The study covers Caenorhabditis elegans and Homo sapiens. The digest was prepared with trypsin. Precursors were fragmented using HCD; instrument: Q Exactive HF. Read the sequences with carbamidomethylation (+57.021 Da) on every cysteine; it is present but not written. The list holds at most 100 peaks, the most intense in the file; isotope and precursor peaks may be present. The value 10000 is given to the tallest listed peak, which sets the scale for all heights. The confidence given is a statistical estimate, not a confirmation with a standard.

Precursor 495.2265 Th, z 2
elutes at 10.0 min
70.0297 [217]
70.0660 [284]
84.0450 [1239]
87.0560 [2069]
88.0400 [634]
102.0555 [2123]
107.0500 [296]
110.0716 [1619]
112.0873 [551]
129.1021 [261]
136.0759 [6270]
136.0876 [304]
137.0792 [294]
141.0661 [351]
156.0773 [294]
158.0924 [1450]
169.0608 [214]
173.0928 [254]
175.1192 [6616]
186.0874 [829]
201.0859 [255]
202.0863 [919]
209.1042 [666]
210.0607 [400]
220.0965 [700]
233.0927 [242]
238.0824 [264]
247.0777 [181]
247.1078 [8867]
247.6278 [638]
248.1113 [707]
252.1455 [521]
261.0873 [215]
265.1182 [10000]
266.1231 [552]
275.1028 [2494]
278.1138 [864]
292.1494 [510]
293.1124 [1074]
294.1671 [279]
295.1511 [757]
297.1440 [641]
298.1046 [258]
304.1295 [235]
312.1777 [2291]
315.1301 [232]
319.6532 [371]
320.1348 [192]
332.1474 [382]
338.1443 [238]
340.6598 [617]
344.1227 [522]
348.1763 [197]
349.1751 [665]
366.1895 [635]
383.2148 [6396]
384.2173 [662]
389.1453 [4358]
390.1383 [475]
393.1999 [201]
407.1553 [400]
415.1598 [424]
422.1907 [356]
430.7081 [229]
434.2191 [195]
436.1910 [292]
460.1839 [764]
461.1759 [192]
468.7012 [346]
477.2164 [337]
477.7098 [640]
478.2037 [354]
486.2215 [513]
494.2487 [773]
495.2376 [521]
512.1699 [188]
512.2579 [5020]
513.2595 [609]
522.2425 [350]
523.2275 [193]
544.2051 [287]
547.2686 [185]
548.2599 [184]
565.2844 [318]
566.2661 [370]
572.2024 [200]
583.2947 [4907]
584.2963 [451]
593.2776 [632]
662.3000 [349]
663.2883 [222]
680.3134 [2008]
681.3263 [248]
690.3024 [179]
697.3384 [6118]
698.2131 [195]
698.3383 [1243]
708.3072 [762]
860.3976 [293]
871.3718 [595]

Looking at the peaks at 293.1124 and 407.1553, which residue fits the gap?
The gap amounts to 114.0429; the matching residue is asparagine (N) at residue mass 114.0429.

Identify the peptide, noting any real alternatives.
EYNAEAHR [high, 99%]

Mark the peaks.
175.1192 y_1, 312.1777 y_2, 383.2148 y_3, 512.2579 y_4, 583.2947 y_5, 292.1494 y_5²⁺, 697.3384 y_6, 349.1751 y_6²⁺, 860.3976 y_7, 430.7081 y_7²⁺, 293.1124 b_2, 407.1553 b_3, 158.0924 y_1-NH3, 294.1671 y_2-H2O, 295.1511 y_2-NH3, 366.1895 y_3-NH3, 494.2487 y_4-H2O, 247.6278 y_4-H2O²⁺, 565.2844 y_5-H2O, 566.2661 y_5-NH3, 680.3134 y_6-NH3, 340.6598 y_6-NH3²⁺, 422.1907 y_7-NH3²⁺, 275.1028 b_2-H2O, 389.1453 b_3-H2O, 460.1839 b_4-H2O, 102.0555 a_1, 265.1182 a_2, 486.2215 precursor-H2O²⁺, 173.0928 internal-AE-CO, 186.0874 internal-NA, 201.0859 internal-AE, 209.1042 internal-AH, 278.1138 internal-YN, 315.1301 internal-NAE, 320.1348 internal-EAH-H2O, 338.1443 internal-EAH, 84.0450 Imm-E-H2O, 87.0560 Imm-N, 110.0716 Imm-H, 112.0873 Imm-R-NH3, 136.0759 Imm-Y, 137.0792 Imm-Y isotope, 266.1231 a_2 isotope, 384.2173 y_3 isotope, 513.2595 y_4 isotope, 584.2963 y_5 isotope, 698.3383 y_6 isotope

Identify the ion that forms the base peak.
Ion: a_2. m/z: 265.1182. Corresponds to the first 2 residues (EY), charge 1+, minus CO.

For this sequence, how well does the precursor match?
Against the calculated m/z of 495.2254, the error is +2.2 ppm.